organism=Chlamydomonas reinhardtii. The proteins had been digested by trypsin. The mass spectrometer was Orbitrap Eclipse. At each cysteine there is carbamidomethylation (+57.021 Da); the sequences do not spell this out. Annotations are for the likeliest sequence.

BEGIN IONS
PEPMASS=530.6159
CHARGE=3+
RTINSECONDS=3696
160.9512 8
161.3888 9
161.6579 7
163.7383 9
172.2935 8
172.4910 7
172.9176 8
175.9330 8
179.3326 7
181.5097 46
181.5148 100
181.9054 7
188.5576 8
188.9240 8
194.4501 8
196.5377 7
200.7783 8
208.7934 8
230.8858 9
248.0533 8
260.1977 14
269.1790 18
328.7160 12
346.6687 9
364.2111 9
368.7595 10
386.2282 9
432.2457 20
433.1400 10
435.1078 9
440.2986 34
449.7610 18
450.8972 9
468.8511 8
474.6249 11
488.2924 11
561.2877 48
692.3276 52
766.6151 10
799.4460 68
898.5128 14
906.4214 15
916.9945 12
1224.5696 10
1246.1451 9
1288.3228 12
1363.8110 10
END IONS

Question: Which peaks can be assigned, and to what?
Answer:
- y2 +IK, 260.1977
- y4 +GD, 432.2457
- y5 +E, 561.2877
- y6 +M, 692.3276
- y6^2, 346.6687
- y8 +DV, 906.4214
- b4, 440.2986
- b5^2 +P, 269.1790
- b7 +FD, 799.4460
- b8 +V, 898.5128
- b8^2, 449.7610
- int MEGD, 433.1400

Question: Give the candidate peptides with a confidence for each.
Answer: LRGLPFDVMEGDIK
Assignment confidence: 0.99

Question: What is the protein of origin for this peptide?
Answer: RRM domain-containing protein (CHLRE_17g741850v5, A8JE98), residues 32 to 45.